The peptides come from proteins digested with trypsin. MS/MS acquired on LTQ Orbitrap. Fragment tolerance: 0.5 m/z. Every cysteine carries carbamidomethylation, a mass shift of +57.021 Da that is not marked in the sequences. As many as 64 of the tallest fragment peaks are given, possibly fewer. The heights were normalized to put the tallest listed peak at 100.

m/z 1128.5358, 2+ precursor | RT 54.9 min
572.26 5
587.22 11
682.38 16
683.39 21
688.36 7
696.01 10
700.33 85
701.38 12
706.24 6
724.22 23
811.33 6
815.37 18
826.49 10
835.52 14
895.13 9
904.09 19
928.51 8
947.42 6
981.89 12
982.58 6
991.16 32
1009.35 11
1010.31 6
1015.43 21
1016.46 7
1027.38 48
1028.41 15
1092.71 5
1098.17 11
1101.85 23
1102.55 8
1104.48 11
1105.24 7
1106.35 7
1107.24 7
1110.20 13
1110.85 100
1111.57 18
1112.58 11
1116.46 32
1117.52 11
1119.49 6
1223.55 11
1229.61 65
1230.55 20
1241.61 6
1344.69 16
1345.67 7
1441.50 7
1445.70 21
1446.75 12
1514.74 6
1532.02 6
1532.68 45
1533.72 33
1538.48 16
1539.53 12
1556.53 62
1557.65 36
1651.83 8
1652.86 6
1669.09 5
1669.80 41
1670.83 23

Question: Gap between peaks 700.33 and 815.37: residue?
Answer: Gap 115.04: aspartate (D), residue mass 115.03.

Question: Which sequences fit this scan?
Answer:
#1 FQSSHHSTDITSLDQYVER[Label:13C(6)], probability 0.99

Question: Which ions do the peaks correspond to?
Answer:
- y5, 700.33
- y10, 1229.61
- b14, 1556.53
- b9, 1027.38
- y13, 1532.68
- y14, 1669.80
- b14 isotope, 1557.65
- y13 isotope, 1533.72
- y17++, 991.16
- y9, 1116.46
- y14 isotope, 1670.83
- b6, 724.22
- y12, 1445.70
- y8, 1015.43
- y5-NH3, 683.39
- y10 isotope, 1230.55
- y15++, 904.09
- y6, 815.37
- y11, 1344.69
- y5-H2O, 682.38
- b9 isotope, 1028.41
- y14++, 835.52
- y12 isotope, 1446.75
- y17-H2O++, 981.89
- y5 isotope, 701.38
- y9 isotope, 1117.52
- b5, 587.22
- b9-H2O, 1009.35
- b11-H2O, 1223.55
- y14-H2O++, 826.49
- y14-H2O, 1651.83
- y7, 928.51
- y11 isotope, 1345.67
- y8 isotope, 1016.46
- b13, 1441.50
- b11, 1241.61
- y16++, 947.42
- precursor-H2O++, 1119.49
- b6-H2O, 706.24
- y14-H2O isotope, 1652.86
- y13-H2O, 1514.74
- b7, 811.33
- y4, 572.26

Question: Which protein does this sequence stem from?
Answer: Endoplasmin (Hsp90b1, P08113), residues 512 to 530.